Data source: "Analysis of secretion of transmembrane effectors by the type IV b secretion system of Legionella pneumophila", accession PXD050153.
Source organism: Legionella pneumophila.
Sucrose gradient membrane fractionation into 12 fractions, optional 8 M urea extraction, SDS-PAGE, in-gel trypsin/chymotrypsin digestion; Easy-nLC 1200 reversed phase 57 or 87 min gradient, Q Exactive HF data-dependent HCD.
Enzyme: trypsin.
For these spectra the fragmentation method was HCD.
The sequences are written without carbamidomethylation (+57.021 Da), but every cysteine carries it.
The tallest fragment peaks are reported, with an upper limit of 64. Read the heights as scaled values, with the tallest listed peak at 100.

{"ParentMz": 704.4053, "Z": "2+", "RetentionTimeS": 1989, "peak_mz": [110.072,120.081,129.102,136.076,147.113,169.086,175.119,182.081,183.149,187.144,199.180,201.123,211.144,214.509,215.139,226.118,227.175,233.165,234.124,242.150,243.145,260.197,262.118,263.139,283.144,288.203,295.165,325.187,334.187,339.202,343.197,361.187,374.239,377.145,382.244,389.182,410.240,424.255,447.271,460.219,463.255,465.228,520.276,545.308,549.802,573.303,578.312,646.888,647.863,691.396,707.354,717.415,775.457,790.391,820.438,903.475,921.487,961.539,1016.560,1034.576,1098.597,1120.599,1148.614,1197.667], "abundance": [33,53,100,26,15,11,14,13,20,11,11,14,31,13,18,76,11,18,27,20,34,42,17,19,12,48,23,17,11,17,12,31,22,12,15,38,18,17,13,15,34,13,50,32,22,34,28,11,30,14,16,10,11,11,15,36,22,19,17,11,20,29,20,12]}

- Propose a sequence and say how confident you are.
  1) IPVHMIETINKL | 99%

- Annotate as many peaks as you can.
  260.197 -> y(2), 374.239 -> y(3), 717.415 -> y(6), 961.539 -> y(8), 1098.597 -> y(9), 549.802 -> y(9)++, 1197.667 -> y(10), 647.863 -> y(11)++, 211.144 -> b(2), 447.271 -> b(4), 578.312 -> b(5), 691.396 -> b(6), 820.438 -> b(7), 921.487 -> b(8), 1034.576 -> b(9), 1148.614 -> b(10), 903.475 -> b(8)-H2O, 1016.560 -> b(9)-H2O, 183.149 -> a(2), 334.187 -> internal-PVH, 465.228 -> internal-PVHM, 707.354 -> internal-PVHMIE, 110.072 -> immonium H

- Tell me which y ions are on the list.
  y2, y3, y6, y8, y9, y10 and y11.